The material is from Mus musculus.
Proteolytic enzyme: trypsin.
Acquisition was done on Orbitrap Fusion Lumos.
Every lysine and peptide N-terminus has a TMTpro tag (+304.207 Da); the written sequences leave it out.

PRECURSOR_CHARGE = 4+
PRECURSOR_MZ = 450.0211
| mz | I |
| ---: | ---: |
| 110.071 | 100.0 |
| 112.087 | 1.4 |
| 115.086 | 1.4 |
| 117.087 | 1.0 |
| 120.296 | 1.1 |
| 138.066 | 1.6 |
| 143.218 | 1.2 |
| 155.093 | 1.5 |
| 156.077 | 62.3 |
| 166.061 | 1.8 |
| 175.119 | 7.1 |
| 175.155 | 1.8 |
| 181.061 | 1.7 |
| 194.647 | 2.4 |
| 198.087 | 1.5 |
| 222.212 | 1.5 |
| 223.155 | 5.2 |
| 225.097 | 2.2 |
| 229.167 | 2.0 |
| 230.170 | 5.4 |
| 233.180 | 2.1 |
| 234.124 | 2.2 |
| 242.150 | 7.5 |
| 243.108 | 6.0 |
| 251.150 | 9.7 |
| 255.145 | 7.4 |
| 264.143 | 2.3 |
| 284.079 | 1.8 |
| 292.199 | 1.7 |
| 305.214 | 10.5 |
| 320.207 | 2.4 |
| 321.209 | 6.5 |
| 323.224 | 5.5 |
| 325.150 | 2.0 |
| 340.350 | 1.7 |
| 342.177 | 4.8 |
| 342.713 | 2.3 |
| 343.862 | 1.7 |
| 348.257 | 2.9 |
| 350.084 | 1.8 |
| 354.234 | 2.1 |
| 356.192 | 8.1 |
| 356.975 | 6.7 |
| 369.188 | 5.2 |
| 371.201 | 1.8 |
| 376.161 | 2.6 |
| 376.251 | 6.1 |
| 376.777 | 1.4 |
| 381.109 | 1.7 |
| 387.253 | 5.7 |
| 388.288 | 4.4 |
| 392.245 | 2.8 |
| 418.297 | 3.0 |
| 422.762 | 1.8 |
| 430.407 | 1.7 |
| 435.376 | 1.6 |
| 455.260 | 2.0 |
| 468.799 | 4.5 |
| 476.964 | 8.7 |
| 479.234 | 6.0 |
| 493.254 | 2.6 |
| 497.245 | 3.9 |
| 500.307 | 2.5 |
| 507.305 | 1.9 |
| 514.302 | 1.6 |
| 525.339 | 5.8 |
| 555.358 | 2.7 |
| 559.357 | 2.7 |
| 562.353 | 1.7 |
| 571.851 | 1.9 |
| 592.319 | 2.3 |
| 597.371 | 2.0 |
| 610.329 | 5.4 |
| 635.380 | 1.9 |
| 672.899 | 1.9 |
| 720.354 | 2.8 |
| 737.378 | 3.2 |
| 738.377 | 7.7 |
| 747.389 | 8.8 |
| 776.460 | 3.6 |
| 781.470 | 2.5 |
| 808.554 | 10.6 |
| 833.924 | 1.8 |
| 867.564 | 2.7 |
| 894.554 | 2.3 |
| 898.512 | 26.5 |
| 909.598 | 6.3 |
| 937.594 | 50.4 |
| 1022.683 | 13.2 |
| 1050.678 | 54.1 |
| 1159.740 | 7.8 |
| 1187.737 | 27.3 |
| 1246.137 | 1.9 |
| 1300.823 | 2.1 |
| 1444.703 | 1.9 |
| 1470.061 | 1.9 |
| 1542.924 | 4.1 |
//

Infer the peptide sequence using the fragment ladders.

The precursor at m/z 450.0211 with charge 4+ has a neutral mass of 1796.055 Da.

We read the y series from the C-terminus, starting from water plus a proton (19.018):
y1 156.077: +137.059 = H
y2 255.145: +99.068 = V
y3 369.188: +114.043 = N
y4 497.245: +128.057 = Q
y5 610.329: +113.084 = L/I
y6 747.389: +137.060 = H
Step from the final y ion to the whole peptide (MH+): 1049.67 = a gap that this step does not resolve

For the b series, read from the N-terminus and start from a proton (1.007):
b1 376.251: +375.244 = A with the terminal +304.21
b2 808.554: +432.303 = K(+304.21)
b3 937.594: +129.040 = E
b4 1050.678: +113.084 = L/I
b5 1187.737: +137.059 = H
b6 1300.823: +113.086 = L/I
b8 1542.924: +242.101 = possibly N + Q
Whole peptide (MH+, less water) minus the last b ion: 236.13 = possibly H + V

Peptide: AKELHIQNVH | calculated mass: 1796.055 Da. The ladders do not distinguish L from I.

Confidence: very high, 99%
Matched peaks:
156.077 → y1
255.145 → y2
369.188 → y3
497.245 → y4
610.329 → y5
747.389 → y6
376.251 → b1
808.554 → b2
937.594 → b3
1050.678 → b4
1187.737 → b5
1300.823 → b6
476.964 → b7+++
1542.924 → b8
138.066 → y1-H2O
479.234 → y4-H2O
348.257 → a1
909.598 → a3
1022.683 → a4
1159.740 → a5
223.155 → LH-CO internal
242.150 → IQ internal
243.108 → QN internal
251.150 → LH internal
342.177 → QNV internal
356.192 → IQN internal
455.260 → IQNV internal
493.254 → HIQN internal
562.353 → KE internal
110.071 → imm H
305.214 → whole tag